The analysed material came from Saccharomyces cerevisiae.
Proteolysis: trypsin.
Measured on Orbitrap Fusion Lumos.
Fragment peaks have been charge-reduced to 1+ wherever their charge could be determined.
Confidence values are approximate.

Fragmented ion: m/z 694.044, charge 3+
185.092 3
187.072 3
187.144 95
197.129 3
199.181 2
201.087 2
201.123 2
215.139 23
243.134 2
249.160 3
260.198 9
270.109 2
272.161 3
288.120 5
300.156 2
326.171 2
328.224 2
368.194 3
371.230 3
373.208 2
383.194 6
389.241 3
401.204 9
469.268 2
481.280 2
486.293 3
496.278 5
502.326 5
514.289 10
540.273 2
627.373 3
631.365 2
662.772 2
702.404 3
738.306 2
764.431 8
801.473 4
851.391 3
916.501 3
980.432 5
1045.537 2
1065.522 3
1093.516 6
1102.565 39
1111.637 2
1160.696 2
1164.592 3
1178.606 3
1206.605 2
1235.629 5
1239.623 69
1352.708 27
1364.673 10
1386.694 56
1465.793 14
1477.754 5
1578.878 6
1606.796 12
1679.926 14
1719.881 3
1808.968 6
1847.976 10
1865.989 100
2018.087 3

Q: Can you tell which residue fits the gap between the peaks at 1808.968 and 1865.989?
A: The observed gap, 57.021, agrees with the residue mass of glycine (G), 57.021.

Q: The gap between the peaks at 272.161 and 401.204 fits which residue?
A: Here the gap is 129.043, a match for glutamate (E) with its residue mass of 129.043.

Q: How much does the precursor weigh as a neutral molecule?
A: The value is 2079.110 Da, the product of (m/z − 1.00728) and 3.

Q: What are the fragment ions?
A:
260.198 y2 +LK
389.241 y3 +E
502.326 y4 +L
631.365 y5 +E
702.404 y6 +A
801.473 y7 +V
916.501 y8 +D
1045.537 y9 +E
1102.565 y10 +G
1239.623 y11 +H
1352.708 y12 +I
1465.793 y13 +L
1578.878 y14 +L
1679.926 y15 +T
1808.968 y16 +E
1865.989 y17 +G
215.139 b2 +TL
272.161 b3 +G
401.204 b4 +E
371.230 y3-18
1847.976 y17-18
197.129 b2-18
383.194 b4-18
187.144 a2
373.208 a4
187.072 internal GE
201.087 internal AE
243.134 internal EL
270.109 internal GET-18
288.120 internal GET
300.156 internal LGE
328.224 internal TLL

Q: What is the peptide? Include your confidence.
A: TLGETLLIHGEDVAELELK
Est. probability: 99%
Also possible: none in contention

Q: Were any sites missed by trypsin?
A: The peptide contains none.